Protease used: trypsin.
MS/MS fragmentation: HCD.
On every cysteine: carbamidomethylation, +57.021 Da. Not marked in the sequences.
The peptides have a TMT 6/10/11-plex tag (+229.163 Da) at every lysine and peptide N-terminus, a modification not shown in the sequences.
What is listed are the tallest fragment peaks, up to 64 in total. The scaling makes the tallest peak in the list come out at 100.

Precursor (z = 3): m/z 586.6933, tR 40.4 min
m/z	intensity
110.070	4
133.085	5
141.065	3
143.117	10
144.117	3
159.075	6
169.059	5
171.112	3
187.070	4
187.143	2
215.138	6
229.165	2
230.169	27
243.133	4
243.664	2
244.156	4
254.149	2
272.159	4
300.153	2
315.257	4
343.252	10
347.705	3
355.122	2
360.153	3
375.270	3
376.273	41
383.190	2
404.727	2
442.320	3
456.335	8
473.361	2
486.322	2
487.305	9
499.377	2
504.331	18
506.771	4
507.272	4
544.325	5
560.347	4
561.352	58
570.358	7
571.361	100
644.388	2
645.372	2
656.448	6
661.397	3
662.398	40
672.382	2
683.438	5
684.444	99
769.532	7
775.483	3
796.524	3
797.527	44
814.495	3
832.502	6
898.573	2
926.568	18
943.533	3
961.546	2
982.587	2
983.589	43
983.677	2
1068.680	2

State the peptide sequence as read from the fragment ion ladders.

The precursor at m/z 586.6933 with charge 3+ has a neutral mass of 1757.058 Da.

y series, reading in from the C-terminus, initial value water plus a proton (19.018):
y1 376.273: +357.255 = K(+229.16)
y2 504.331: +128.058 = Q
y3 561.352: +57.021 = G
y4 662.398: +101.046 = T
y5 775.483: +113.085 = L/I
y6 832.502: +57.019 = G
y7 961.546: +129.044 = E
How far from the last y ion to MH+? 796.52 = residues left unassigned

In the b series, reading runs from the N-terminus and begins at a proton (1.007):
b1 343.252: +342.245 = L/I with the terminal +229.16
b2 456.335: +113.083 = L/I
b3 571.361: +115.026 = D
b4 684.444: +113.083 = L/I
b5 797.527: +113.083 = L/I
b6 926.568: +129.041 = E
b7 983.589: +57.021 = G

LLDLLEGLTGQK, calculated mass 1757.070 Da, is the peptide that was matched. The steps do not tell L from I, so the letters chosen there are not shown by the ladders.

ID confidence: 0.99
Ion assignments: 141.065 internal TG-H2O; 143.117 internal GL-CO; 159.075 internal TG; 169.059 internal EG-H2O; 171.112 internal GL; 187.070 internal EG; 187.143 internal LT-CO; 215.138 internal LT; 230.169 cleaved tag; 243.133 internal LE; 244.156 y2-NH3++; 254.149 internal GLT-H2O; 272.159 internal GLT; 300.153 internal LEG; 315.257 a1+; 343.252 b1+; 376.273 y1+; 456.335 b2+; 486.322 y2-H2O+; 487.305 y2-NH3+; 504.331 y2+; 544.325 y3-NH3+; 561.352 y3+; 571.361 b3+; 644.388 y4-H2O+; 645.372 y4-NH3+; 656.448 a4+; 662.398 y4+; 684.444 b4+; 769.532 a5+; 775.483 y5+; 797.527 b5+; 814.495 y6-H2O+; 832.502 y6+; 898.573 a6+; 926.568 b6+; 943.533 y7-H2O+; 961.546 y7+; 983.589 b7+